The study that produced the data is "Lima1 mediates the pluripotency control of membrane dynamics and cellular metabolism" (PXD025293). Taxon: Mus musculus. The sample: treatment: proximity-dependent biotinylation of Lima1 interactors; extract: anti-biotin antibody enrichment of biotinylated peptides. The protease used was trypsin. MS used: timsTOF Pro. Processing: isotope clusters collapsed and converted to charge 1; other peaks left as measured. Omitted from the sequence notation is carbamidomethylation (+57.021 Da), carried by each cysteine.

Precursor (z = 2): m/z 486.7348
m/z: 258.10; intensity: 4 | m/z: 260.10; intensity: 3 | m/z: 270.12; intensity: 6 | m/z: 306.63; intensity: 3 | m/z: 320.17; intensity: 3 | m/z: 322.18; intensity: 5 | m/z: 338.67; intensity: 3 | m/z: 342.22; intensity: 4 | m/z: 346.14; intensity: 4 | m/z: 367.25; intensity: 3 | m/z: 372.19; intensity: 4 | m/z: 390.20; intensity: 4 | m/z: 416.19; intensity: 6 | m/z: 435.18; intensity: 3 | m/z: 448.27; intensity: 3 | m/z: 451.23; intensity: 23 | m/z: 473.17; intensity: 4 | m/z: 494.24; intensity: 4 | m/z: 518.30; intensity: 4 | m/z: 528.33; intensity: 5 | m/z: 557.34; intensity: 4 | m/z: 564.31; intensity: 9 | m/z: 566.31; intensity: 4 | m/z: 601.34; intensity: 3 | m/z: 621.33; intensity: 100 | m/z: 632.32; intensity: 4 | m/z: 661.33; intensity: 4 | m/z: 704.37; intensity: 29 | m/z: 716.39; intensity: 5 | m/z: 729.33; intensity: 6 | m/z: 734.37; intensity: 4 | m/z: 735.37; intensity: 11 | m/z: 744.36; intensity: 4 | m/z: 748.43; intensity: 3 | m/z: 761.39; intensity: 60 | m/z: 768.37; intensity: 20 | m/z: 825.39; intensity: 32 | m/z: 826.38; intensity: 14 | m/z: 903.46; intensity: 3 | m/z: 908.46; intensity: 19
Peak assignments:
322.18	y2 +FR
451.23	y3 +E
564.31	y4 +I
621.33	y5 +G
768.37	y6 +M(+15.99)
825.39	y7 +G
704.37	y6-CH4SO
761.39	y7-CH4SO
Best candidate: FGM(+15.99)GIEFR (high)
Mods: oxidation on M3 | Molecular formula: C44H65N11O12S | Precursor error: +1.6 ppm | Share of listed intensity explained: 64% | Backbone bonds with an ion: 6 of 7 | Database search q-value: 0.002 | Measured neutral mass: 971.455 Da | Order not fixed by the main ion series: F7-R8